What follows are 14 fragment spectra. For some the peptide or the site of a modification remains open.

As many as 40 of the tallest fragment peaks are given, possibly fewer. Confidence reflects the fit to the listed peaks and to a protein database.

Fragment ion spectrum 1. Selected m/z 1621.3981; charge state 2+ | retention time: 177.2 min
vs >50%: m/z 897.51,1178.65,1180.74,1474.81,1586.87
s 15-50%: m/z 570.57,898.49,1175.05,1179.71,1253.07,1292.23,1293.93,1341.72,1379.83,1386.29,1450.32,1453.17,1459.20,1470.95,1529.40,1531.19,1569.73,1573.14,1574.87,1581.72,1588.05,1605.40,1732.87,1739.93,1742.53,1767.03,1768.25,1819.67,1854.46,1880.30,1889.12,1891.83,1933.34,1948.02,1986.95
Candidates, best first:
* [+229.1629]-IINLGPVMLISEEQPAQPALPIQPEGTR picked at isotope +1: 60%
Measured neutral mass: 3240.782 Da (M+1 peak)
Annotation:
| m/z | ion |
|---|---|
| 897.51 | y8+ |
| 1178.65 | y11+ |
| 1474.81 | y14+ |
| 1948.02 | y18+ |
| 570.57 | b3+ |
| 1180.74 | b9+ |
| 1293.93 | b10+ |
| 1767.03 | b14+ |
| 898.49 | y8+ M+1 |
| 1179.71 | y11+ M+1 |

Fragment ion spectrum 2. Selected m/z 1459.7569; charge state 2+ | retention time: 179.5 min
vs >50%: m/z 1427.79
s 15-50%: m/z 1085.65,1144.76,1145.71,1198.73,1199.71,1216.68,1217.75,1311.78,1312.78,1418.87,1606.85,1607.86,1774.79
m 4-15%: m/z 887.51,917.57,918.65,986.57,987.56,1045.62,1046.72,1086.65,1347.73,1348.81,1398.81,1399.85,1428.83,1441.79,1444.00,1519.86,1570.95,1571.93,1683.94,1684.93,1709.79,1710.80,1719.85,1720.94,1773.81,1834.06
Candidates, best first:
* [+229.1629]-SLGLFGIQVPEEYGGLGLSNTM[+15.9949]YAR picked at isotope +1: 85%
Modified residues: a TMT 6/10/11-plex tag on the N-terminus and oxidation on M22 | Calculated monoisotopic mass: 2916.4894 Da | Taxon: Mus musculus | Measured neutral mass: 2917.499 Da (M+1 peak)
Annotation:
| m/z | ion |
|---|---|
| 1198.73 | y11+ |
| 1418.87 | y13+ |
| 1773.81 | y16+ |
| 887.51 | y16++ |
| 917.57 | b7+ |
| 1045.62 | b8+ |
| 1144.76 | b9+ |
| 1719.85 | b14+ |
| 918.65 | b7+ M+1 |
| 1046.72 | b8+ M+1 |
| 1199.71 | y11+ M+1 |

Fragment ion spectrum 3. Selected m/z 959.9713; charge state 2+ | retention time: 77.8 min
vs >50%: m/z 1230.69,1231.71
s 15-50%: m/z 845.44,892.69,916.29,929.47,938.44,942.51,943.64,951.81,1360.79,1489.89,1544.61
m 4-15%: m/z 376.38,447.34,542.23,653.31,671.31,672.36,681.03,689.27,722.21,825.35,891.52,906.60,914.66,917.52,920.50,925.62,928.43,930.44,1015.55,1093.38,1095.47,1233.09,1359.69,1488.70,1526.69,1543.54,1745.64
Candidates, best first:
* TETVEEPLEEDEAAK[+229.1629]: 90%
Modified residues: a TMT 6/10/11-plex tag on K15 | Calculated monoisotopic mass: 1917.9258 Da | Precursor error: +1.2 ppm | Taxon: Mus musculus | Measured neutral mass: 1917.928 Da
Annotation:
| m/z | ion |
|---|---|
| 376.38 | y1+ |
| 447.34 | y2+ |
| 891.52 | y6+ |
| 1230.69 | y9+ |
| 1359.69 | y10+ |
| 1488.70 | y11+ |
| 689.27 | b6+ |
| 1543.54 | b14+ |
| 542.23 | b5-H2O+ |
| 671.31 | b6-H2O+ |
| 1526.69 | b14-NH3+ |
| 951.81 | prec-NH3++ |
| 672.36 | b6-H2O+ M+1 |

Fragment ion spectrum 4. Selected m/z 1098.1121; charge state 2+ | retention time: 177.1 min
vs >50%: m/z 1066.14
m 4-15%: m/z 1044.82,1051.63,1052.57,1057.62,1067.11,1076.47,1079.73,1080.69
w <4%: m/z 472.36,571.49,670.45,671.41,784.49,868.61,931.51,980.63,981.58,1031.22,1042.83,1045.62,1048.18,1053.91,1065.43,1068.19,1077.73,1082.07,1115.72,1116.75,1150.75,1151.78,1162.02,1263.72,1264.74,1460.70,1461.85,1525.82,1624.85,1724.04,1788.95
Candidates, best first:
* [+229.1629]-IEVVNM[+15.9949]LAPYAVFDIVR picked at isotope +1: 90%
Modified residues: a TMT 6/10/11-plex tag on the N-terminus and oxidation on M6 | Calculated monoisotopic mass: 2193.2071 Da | Taxon: Mus musculus | Measured neutral mass: 2194.210 Da (M+1 peak)
Annotation:
| m/z | ion |
|---|---|
| 1079.73 | y9+ |
| 1150.75 | y10+ |
| 1263.72 | y11+ |
| 472.36 | b2+ |
| 571.49 | b3+ |
| 784.49 | b5+ |
| 1044.82 | b7+ |
| 1115.72 | b8+ |
| 1045.62 | b7+ M+1 |

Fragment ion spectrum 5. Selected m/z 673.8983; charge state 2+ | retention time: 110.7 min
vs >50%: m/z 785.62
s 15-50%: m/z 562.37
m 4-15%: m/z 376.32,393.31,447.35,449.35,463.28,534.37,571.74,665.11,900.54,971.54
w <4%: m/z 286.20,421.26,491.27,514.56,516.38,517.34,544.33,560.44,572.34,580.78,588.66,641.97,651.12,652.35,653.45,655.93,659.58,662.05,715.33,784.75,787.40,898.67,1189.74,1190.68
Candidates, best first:
* VADYIPQLAK[+229.1629]: 99%
Modified residues: a TMT 6/10/11-plex tag on K10 | Calculated monoisotopic mass: 1345.7808 Da | Precursor error: +0.9 ppm | Taxon: Mus musculus | Measured neutral mass: 1345.782 Da
Annotation:
| m/z | ion |
|---|---|
| 376.32 | y1+ |
| 447.35 | y2+ |
| 560.44 | y3+ |
| 785.62 | y5+ |
| 393.31 | y5++ |
| 898.67 | y6+ |
| 286.20 | b3+ |
| 449.35 | b4+ |
| 562.37 | b5+ |
| 659.58 | b6+ |
| 900.54 | b8+ |
| 971.54 | b9+ |
| 544.33 | b5-H2O+ |
| 534.37 | a5+ |
| 665.11 | prec-H2O++ |

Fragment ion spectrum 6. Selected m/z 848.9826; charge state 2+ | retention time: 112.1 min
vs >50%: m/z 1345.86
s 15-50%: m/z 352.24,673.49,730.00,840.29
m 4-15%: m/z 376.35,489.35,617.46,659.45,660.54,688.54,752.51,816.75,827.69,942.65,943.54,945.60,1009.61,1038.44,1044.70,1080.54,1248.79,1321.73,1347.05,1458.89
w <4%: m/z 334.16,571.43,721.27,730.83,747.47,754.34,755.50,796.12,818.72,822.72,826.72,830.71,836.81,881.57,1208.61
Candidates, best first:
* THLPGFVEQAGALK[+229.1629]: 99%
Modified residues: a TMT 6/10/11-plex tag on K14 | Calculated monoisotopic mass: 1695.9511 Da | Precursor error: -0.3 ppm | Taxon: Mus musculus | Measured neutral mass: 1695.951 Da
Annotation:
| m/z | ion |
|---|---|
| 376.35 | y1+ |
| 617.46 | y4+ |
| 688.54 | y5+ |
| 816.75 | y6+ |
| 945.60 | y7+ |
| 1044.70 | y8+ |
| 1248.79 | y10+ |
| 1345.86 | y11+ |
| 673.49 | y11++ |
| 1458.89 | y12+ |
| 730.00 | y12++ |
| 352.24 | b3+ |
| 752.51 | b7+ |
| 881.57 | b8+ |
| 1009.61 | b9+ |
| 1080.54 | b10+ |
| 1208.61 | b12+ |
| 1321.73 | b13+ |
| 334.16 | b3-H2O+ |
| 840.29 | prec-H2O++ |
| 1347.05 | y11+ M+1 |

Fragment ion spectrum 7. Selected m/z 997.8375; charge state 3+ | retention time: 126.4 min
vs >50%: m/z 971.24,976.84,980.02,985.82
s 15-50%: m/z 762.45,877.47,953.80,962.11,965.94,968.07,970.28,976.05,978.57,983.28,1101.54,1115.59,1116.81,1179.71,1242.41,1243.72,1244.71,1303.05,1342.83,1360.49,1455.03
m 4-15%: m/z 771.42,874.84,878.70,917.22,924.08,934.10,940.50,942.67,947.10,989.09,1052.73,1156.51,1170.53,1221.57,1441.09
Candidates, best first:
* [+229.1629]-LTVC[+57.0215]PESVQPLSSQSLSASSSTGADPR picked at isotope +1: 60%
Measured neutral mass: 2990.491 Da (M+1 peak)
Annotation:
| m/z | ion |
|---|---|
| 877.47 | y9+ |
| 874.84 | y18++ |
| 1115.59 | b8+ |
| 1243.72 | b9+ |
| 978.57 | b16++ |
| 1101.54 | b19++ |
| 1303.05 | b24++ |
| 1360.49 | b25++ |
| 1244.71 | b9+ M+1 |

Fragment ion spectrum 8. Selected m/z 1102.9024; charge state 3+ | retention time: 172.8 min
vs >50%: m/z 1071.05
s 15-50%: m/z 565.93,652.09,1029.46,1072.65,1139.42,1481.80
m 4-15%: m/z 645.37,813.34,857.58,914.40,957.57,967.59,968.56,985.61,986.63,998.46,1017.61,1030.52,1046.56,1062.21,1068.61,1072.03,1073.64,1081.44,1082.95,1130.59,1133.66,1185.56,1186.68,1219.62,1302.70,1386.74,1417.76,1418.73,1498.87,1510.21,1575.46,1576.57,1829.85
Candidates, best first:
* [+229.1629]-DGPQWTDGVTVLQYVDGDLC[+57.0215]PDK[+229.1629]IR picked at isotope +1: 98%
Modified residues: a TMT 6/10/11-plex tag on the N-terminus, carbamidomethylation on C20 and a TMT 6/10/11-plex tag on K23 | Calculated monoisotopic mass: 3304.6804 Da | Taxon: Mus musculus | Measured neutral mass: 3305.685 Da (M+1 peak)
Annotation:
| m/z | ion |
|---|---|
| 645.37 | y3+ |
| 857.58 | y5+ |
| 1017.61 | y6+ |
| 1130.59 | y7+ |
| 565.93 | y7++ |
| 1302.70 | y9+ |
| 652.09 | y9++ |
| 1417.76 | y10+ |
| 1139.42 | y18++ |
| 813.34 | b5+ |
| 914.40 | b6+ |
| 1029.46 | b7+ |
| 1185.56 | b9+ |
| 1510.21 | b23++ |
| 1068.61 | b8-H2O+ |
| 1498.87 | b12+ or y11-H2O+ |
| 1030.52 | b7+ M+1 |
| 1186.68 | b9+ M+1 |

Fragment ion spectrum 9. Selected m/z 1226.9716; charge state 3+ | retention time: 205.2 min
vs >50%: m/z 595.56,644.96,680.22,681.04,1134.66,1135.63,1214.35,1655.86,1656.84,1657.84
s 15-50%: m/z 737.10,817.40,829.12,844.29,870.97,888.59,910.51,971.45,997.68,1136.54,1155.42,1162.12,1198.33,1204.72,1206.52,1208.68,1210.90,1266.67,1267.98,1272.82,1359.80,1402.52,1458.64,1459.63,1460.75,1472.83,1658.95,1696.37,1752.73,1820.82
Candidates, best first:
* [+229.1629]-DLGGSSAATEAVAILTATYPVGHMPYGWLTEIR picked at isotope +2: 90%
Modified residues: a TMT 6/10/11-plex tag on the N-terminus | Calculated monoisotopic mass: 3675.8810 Da | Measured neutral mass: 3677.893 Da (M+2 peak)
Annotation:
| m/z | ion |
|---|---|
| 1134.66 | y9+ |
| 1459.63 | y12+ |
| 1655.86 | y14+ |
| 888.59 | b8+ |
| 595.56 | b11++ |
| 644.96 | b12++ |
| 1359.80 | b13+ |
| 1472.83 | b14+ |
| 737.10 | b14++ |
| 844.29 | b16++ |
| 1206.52 | b23++ |
| 971.45 | b9-H2O+ |
| 817.40 | y6+ or b7+ |
| 870.97 | b17-H2O++ or b17-NH3++ |
| 1402.52 | b26++ or y11+ |
| 1135.63 | y9+ M+1 |

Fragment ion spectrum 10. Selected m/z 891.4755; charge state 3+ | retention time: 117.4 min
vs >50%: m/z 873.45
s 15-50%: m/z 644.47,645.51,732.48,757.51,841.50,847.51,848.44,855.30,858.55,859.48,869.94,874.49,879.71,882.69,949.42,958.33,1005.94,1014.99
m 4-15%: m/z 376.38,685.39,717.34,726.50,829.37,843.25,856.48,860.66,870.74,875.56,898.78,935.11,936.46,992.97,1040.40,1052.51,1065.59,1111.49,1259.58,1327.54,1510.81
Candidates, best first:
* [+229.1629]-SILQC[+57.0215]SENSEVISHTIPNGK[+229.1629] picked at isotope +1: 70%
* [+229.1629]-SILQC[+57.0215]SEN[+0.9840]SEVISHTIPNGK[+229.1629]: 5%
Deamidation and a 13C precursor both add about 1 Da.
Measured neutral mass: 2671.405 Da (M+1 peak)
Annotation, assuming the first:
| m/z | ion |
|---|---|
| 376.38 | y1+ |
| 644.47 | y4+ |
| 757.51 | y5+ |
| 858.55 | y6+ |
| 1510.81 | y12+ |
| 958.33 | b15++ |
| 1014.99 | b16++ |
| 841.50 | y6-NH3+ |
| 949.42 | b15-H2O++ or b15-NH3++ |
| 1005.94 | b16-H2O++ or b16-NH3++ |
| 1111.49 | b18-H2O++ or b18-NH3++ |
| 645.51 | y4+ M+1 |

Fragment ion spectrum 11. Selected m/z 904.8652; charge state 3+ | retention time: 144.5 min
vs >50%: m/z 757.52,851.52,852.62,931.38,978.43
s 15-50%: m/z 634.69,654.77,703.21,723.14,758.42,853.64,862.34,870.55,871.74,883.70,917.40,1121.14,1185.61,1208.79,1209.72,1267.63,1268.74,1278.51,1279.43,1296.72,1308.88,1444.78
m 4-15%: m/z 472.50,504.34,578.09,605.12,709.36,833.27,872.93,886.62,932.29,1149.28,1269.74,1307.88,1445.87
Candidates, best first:
* [+229.1629]-IEGLDIHFIHVK[+229.1629]PPQLPSGR picked at isotope +1: 95%
Modified residues: a TMT 6/10/11-plex tag on the N-terminus and a TMT 6/10/11-plex tag on K12 | Calculated monoisotopic mass: 2710.5688 Da | Taxon: Mus musculus | Measured neutral mass: 2711.574 Da (M+1 peak)
Annotation:
| m/z | ion |
|---|---|
| 851.52 | y8+ |
| 1208.79 | y9+ |
| 605.12 | y9++ |
| 1307.88 | y10+ |
| 654.77 | y10++ |
| 1444.78 | y11+ |
| 723.14 | y11++ |
| 978.43 | y15++ |
| 1121.14 | y18++ |
| 1185.61 | y19++ |
| 757.52 | b5+ |
| 870.55 | b6+ |
| 504.34 | b7++ |
| 578.09 | b8++ |
| 1267.63 | b9+ |
| 634.69 | b9++ |
| 703.21 | b10++ |
| 931.38 | b12++ |
| 758.42 | b5+ M+1 |
| 852.62 | y8+ M+1 |
| 1209.72 | y9+ M+1 |
| 1268.74 | b9+ M+1 |
| 1445.87 | y11+ M+1 |

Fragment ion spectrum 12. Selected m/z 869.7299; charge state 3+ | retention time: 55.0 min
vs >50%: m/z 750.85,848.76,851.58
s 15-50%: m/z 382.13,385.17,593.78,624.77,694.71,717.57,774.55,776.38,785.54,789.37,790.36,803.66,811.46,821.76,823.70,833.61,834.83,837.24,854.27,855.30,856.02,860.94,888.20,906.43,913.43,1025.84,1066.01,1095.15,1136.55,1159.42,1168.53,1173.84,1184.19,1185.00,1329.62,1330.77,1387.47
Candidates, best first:
* [+229.1629]-ASSSPSC[+57.0215]PGC[+57.0215]GPPGPGAHC[+57.0215]PSTPR: 90%
Modified residues: a TMT 6/10/11-plex tag on the N-terminus, carbamidomethylation on C7, carbamidomethylation on C10 and carbamidomethylation on C19 | Calculated monoisotopic mass: 2606.1627 Da | Precursor error: +2.0 ppm | Taxon: Mus musculus | Measured neutral mass: 2606.168 Da
Annotation:
| m/z | ion |
|---|---|
| 854.27 | y7+ |
| 1136.55 | y11+ |
| 1330.77 | y13+ |
| 1387.47 | y14+ |
| 694.71 | y14++ |
| 774.55 | y15++ |
| 851.58 | y17++ |
| 906.43 | b7+ |
| 1025.84 | b19++ |
| 1168.53 | b22++ |
| 1159.42 | b22-H2O++ |

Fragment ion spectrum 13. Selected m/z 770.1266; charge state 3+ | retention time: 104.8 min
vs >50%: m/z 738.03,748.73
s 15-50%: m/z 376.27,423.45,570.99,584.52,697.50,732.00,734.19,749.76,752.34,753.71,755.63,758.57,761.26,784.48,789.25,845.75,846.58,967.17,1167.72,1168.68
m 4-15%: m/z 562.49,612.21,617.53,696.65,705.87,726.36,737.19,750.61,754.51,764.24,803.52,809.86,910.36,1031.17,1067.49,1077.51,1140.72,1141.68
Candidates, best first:
* [+229.1629]-K[+229.1629]EEPPQPQLAN[+0.9840]GALK[+229.1629]: 55%
* [+229.1629]-K[+229.1629]EEPPQPQLANGALK[+229.1629] picked at isotope +1: 35%
Deamidation and a 13C precursor both add about 1 Da.
Taxon: Mus musculus | Measured neutral mass: 2307.358 Da
Annotation, assuming the first:
| m/z | ion |
|---|---|
| 376.27 | y1+ |
| 617.53 | y4+ |
| 803.52 | y6+ |
| 1141.68 | y9+ |
| 423.45 | b3++ |
| 1167.72 | b6+ |
| 584.52 | b6++ |
| 753.71 | b9++ |
| 789.25 | b10++ |
| 846.58 | b11++ |
| 910.36 | b13++ |
| 967.17 | b14++ |
| 764.24 | prec-H2O+++ |

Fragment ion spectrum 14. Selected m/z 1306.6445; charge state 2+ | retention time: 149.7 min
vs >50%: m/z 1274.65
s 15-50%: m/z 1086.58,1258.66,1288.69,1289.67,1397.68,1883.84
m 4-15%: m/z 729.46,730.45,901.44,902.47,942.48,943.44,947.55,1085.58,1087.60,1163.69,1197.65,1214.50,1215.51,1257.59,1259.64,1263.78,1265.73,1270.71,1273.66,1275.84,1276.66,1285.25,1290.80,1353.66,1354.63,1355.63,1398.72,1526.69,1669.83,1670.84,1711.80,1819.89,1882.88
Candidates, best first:
* [+229.1629]-LVATDGAFSM[+15.9949]DGDIAPLQDIC[+57.0215]R picked at isotope +2: 60%
Measured neutral mass: 2611.274 Da (M+2 peak)
Annotation:
| m/z | ion |
|---|---|
| 901.44 | y7+ |
| 1085.58 | y9+ |
| 1257.59 | y11+ |
| 729.46 | b5+ |
| 1353.66 | b11+ |
| 1354.63 | y12-H2O+ |
| 902.47 | y7+ M+1 |

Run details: Sample organism: Mus musculus. Sample details: strain: NIH3T3; material: cell lysate; extract: biotinylated 20(S)-hydroxycholesterol probe pulldown; method: TMT6plex labelling, real-time search. Proteins were digested with trypsin. Which fragmentation method? CID. Fragments were measured at unit resolution, so match them within 0.5 m/z.